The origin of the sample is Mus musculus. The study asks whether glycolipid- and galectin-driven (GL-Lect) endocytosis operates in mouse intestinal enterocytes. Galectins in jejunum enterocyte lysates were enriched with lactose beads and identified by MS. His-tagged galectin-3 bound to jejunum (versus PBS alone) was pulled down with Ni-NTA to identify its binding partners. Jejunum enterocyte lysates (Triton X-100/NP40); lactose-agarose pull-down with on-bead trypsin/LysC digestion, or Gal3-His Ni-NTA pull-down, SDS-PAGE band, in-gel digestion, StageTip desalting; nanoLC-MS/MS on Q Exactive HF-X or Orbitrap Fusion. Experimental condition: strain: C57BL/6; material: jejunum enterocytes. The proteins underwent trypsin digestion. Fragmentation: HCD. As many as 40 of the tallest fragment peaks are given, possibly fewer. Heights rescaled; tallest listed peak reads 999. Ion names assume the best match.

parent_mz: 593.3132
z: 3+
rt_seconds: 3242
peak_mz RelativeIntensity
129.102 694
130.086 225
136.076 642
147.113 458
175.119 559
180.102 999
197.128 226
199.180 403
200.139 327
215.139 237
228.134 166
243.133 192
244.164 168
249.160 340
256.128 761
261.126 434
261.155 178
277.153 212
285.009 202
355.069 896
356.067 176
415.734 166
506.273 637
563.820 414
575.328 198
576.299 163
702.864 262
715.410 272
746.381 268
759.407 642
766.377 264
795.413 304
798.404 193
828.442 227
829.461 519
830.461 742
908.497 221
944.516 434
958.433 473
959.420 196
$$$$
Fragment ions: y1 (147.11) | y2 (261.16) | y7 (715.41) | y11++ (563.82) | y13++ (702.86) | b2 (261.13) | y1-H2O (129.10) | y1-NH3 (130.09) | b2-CH4SO (197.13) | imm Y (136.08)
Putative peptide: LM(ox)IYDARPSVNAVANK, probability 90%
Precursor mass error: -0.8 ppm
Backbone bonds with an ion: 6 of 15
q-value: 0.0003
Residues the ladder does not order: L1-M2, Y4-D5, A6-S9, V10-A14